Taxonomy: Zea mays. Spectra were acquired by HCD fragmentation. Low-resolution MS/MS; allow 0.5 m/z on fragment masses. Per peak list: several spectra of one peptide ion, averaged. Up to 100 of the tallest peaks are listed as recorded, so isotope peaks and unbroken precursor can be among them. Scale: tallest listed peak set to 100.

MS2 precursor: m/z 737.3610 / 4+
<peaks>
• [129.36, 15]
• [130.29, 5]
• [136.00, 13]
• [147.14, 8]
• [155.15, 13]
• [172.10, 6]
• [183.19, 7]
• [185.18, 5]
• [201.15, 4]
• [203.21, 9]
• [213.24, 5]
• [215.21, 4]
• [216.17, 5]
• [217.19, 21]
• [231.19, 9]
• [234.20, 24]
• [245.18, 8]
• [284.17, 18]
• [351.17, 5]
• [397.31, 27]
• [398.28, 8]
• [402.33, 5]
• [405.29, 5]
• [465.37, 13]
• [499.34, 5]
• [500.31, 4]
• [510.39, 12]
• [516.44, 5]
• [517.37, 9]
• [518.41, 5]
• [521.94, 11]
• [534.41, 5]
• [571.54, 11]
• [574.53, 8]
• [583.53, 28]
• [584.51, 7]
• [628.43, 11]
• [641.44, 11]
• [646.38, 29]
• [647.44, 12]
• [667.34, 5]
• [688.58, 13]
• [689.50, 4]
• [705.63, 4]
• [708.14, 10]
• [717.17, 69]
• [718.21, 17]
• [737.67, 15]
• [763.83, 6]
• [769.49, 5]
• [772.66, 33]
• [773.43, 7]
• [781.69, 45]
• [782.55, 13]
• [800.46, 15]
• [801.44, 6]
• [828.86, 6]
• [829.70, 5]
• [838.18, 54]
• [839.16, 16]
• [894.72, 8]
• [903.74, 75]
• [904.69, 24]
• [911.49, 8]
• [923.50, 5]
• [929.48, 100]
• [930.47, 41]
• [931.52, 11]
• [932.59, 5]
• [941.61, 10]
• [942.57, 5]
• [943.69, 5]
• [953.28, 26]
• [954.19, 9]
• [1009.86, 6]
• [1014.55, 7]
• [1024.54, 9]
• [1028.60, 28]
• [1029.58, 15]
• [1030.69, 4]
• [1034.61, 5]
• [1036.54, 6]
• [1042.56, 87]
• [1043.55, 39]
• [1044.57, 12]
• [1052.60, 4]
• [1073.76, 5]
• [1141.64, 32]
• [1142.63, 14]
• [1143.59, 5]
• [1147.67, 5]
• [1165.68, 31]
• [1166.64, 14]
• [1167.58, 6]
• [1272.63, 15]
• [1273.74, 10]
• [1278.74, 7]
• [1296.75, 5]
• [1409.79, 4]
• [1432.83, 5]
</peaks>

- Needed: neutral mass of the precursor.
  Taking the proton mass 1.00728 off the m/z and then multiplying by 4 gives 2945.415 Da.

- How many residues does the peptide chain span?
  Its length is 27 residues.

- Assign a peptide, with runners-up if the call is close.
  {"KGTDDEPGEIVMIEGPIHSSNVMLYSK": "99%"}

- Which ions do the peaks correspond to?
  147.14 = y1 | 216.17 = y2-H2O | 217.19 = y2-NH3 | 234.20 = y2 | 397.31 = y3 | 398.28 = y3 13C | 402.33 = b4 | 465.37 = b9 2+ | 499.34 = b5-H2O | 510.39 = y4 | 517.37 = b5 | 521.94 = b10 2+ | 571.54 = b11 2+ | 583.53 = y10 2+ | 641.44 = y5 | 646.38 = b6 | 647.44 = b6 13C | 688.58 = y12 2+ | 708.14 = y13-H2O 2+ | 717.17 = y13 2+ | 772.66 = y14-H2O 2+ | 781.69 = y14 2+ | 800.46 = b8 | 801.44 = b8 13C | 838.18 = y15 2+ | 894.72 = y16-H2O 2+ | 903.74 = y16 2+ | 911.49 = b9-H2O | 923.50 = y8-H2O | 929.48 = b9 | 930.47 = b9 13C | 941.61 = y8 | 942.57 = y8 13C | 953.28 = y17 2+ | 1009.86 = y18 2+ | 1014.55 = a10 | 1024.54 = b10-H2O | 1028.60 = y9 | 1029.58 = y9 13C | 1042.56 = b10 | 1043.55 = b10 13C | 1141.64 = b11 | 1142.63 = b11 13C | 1147.67 = y10-H2O | 1165.68 = y10 | 1166.64 = y10 13C | 1272.63 = b12 | 1273.74 = b12 13C | 1278.74 = y11 | 1409.79 = y26 2+ | 1432.83 = y13